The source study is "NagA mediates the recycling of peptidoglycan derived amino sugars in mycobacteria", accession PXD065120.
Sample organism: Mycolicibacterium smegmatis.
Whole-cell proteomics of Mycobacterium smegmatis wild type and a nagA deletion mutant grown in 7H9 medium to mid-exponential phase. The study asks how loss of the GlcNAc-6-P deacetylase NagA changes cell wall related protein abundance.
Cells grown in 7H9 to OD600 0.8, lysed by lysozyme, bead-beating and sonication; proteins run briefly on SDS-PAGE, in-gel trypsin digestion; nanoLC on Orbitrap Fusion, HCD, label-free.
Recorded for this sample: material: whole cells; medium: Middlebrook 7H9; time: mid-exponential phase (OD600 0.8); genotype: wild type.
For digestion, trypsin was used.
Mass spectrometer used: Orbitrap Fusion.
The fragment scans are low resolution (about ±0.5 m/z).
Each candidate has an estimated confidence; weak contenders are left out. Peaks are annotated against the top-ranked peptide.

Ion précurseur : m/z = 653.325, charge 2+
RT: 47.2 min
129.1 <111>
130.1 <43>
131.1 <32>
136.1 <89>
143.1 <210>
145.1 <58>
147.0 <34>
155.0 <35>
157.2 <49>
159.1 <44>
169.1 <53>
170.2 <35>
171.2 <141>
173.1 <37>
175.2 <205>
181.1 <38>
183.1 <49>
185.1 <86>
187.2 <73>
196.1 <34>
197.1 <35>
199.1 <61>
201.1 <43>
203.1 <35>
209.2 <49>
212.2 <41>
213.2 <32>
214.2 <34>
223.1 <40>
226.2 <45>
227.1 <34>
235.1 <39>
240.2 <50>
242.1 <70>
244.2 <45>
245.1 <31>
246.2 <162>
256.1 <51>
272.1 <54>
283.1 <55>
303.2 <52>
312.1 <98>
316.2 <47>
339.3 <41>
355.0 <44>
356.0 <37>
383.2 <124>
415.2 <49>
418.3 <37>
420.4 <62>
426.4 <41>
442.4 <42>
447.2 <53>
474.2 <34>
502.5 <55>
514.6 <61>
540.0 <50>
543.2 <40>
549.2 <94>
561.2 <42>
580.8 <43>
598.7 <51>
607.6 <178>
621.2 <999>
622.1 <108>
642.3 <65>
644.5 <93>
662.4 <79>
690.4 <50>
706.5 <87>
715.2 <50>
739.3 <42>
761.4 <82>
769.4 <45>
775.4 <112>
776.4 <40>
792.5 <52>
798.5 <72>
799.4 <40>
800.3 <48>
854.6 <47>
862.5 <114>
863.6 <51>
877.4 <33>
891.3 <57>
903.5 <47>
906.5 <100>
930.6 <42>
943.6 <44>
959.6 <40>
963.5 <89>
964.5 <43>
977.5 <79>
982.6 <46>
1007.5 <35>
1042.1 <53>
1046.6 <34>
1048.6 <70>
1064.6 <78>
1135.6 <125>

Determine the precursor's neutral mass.
It is 1304.635 Da, since (m/z − 1.00728) × 2 gives that value.

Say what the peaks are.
{"a2": 143.1, "y1": 175.2, "y2": 246.2, "b2": 171.2, "y10": 1135.6, "y7": 862.5, "parent-H2O 2+": 644.5, "y8": 963.5, "y6": 761.4, "y9": 1064.6, "b3": 242.1, "y7 isotope": 863.6, "y5": 690.4, "y1-H2O": 157.2, "imm. W": 159.1, "y8 isotope": 964.5, "b5-H2O": 426.4, "y9-H2O": 1046.6, "a3": 214.2}

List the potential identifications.
1) GIATTTAEEWAR (0.99)

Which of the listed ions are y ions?
y1, y2, y5, y6, y7, y8, y9 and y10.

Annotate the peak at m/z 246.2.
At m/z 246.2: y2, corresponding to the last 2 residues (AR), charge 1+.

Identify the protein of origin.
Isoflavone reductase (MSMEG_3384, A0QXQ2), residues 289 to 300.

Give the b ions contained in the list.
b2 and b3.